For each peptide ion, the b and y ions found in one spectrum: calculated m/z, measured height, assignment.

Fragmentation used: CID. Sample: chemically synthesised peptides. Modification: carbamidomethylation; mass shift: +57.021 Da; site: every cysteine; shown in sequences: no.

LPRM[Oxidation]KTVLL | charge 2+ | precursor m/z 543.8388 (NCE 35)
{245.186, 69} y2; {367.245, 14} b3; {372.215, 14} b6²⁺; {421.749, 361} b7²⁺; {478.292, 1000} b8²⁺;
{487.297, 194} y8²⁺; {642.376, 56} b5; {743.423, 28} b6; {842.492, 153} b7

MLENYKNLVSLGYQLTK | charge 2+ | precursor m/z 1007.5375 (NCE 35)
{361.245, 50} y3; {374.174, 30} b3; {455.256, 20} y8²⁺; {488.217, 40} b4; {489.303, 50} y4;
{503.755, 10} b8²⁺; {504.790, 20} y9²⁺; {561.332, 10} y10²⁺; {618.353, 30} y11²⁺; {651.281, 190} b5;
{652.366, 110} y5; {653.347, 30} b11²⁺; {681.858, 10} b12²⁺; {682.401, 30} y12²⁺; {709.388, 460} y6;
{763.390, 40} b13²⁺; {763.932, 50} y13²⁺; {779.376, 90} b6; {820.954, 180} y14²⁺; {822.472, 220} y7;
{827.419, 30} b14²⁺; {883.961, 50} b15²⁺; {885.475, 200} y15²⁺; {893.419, 140} b7; {909.504, 1000} y8;
{934.485, 40} b16²⁺; {942.017, 60} y16²⁺; {1008.572, 10} y9; {1105.571, 440} b9; {1121.656, 260} y10;
{1192.603, 90} b10; {1235.699, 650} y11; {1305.687, 220} b11; {1362.709, 50} b12; {1363.794, 400} y12;
{1525.772, 80} b13; {1526.858, 120} y13; {1640.901, 50} y14; {1653.830, 60} b14; {1766.915, 70} b15;
{1769.943, 20} y15

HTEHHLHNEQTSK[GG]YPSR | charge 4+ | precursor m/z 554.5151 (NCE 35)
{175.119, 40} y1; {180.106, 50} y3²⁺; {184.582, 10} b3²⁺; {239.114, 80} b2; {262.151, 90} y2;
{318.166, 10} y7³⁺; {321.641, 130} b5²⁺; {359.204, 820} y3; {360.853, 30} y8³⁺; {368.156, 40} b3;
{378.183, 100} b6²⁺; {379.172, 50} b9³⁺; {382.706, 210} y5²⁺; {421.859, 200} b10³⁺; {426.222, 260} y6²⁺;
{446.712, 50} b7²⁺; {455.541, 190} b11³⁺; {476.746, 210} y7²⁺; {484.552, 60} b12³⁺; {487.567, 120} y11³⁺;
{503.734, 100} b8²⁺; {505.215, 90} b4; {522.267, 1000} y4; {525.262, 70} y12³⁺; {540.775, 320} y8²⁺;
{565.265, 50} b13³⁺; {568.255, 200} b9²⁺; {570.948, 80} y13³⁺; {605.297, 190} y9²⁺; {616.635, 310} y14³⁺;
{619.619, 630} b14³⁺; {632.284, 190} b10²⁺; {642.274, 60} b5; {651.970, 80} b15³⁺; {659.649, 40} y15³⁺;
{662.318, 60} y10²⁺; {680.981, 70} b16³⁺; {682.808, 240} b11²⁺; {693.331, 190} y16³⁺; {726.324, 210} b12²⁺;
{730.847, 190} y11²⁺; {755.358, 50} b6; {764.405, 220} y5; {787.390, 70} y12²⁺; {847.393, 120} b13²⁺;
{851.437, 110} y6; {855.919, 20} y13²⁺; {892.417, 20} b7; {928.925, 60} b14²⁺; {952.485, 50} y7;
{1080.543, 10} y8; {1135.503, 20} b9